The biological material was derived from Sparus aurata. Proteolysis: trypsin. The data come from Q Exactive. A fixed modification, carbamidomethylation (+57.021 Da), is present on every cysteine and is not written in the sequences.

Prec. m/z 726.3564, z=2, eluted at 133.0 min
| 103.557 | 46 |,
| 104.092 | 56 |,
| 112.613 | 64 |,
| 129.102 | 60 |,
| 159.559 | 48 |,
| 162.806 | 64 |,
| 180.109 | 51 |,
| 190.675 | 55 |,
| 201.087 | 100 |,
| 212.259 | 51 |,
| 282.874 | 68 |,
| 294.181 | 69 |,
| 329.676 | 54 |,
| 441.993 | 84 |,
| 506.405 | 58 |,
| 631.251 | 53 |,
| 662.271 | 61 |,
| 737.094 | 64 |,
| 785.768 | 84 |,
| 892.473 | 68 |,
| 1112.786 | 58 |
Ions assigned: {"294.181": "y2+ +FK", "892.473": "y8+", "201.087": "b2+ +EA", "129.102": "y1-H2O+"}
Peptide candidates:
  EAVEMIADALDFK (prob. 90%)
Mass error: -2.2 ppm; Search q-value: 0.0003; Protein: GDP-L-fucose synthase (GFUS, A0A671VRG1); Position in protein: 307-319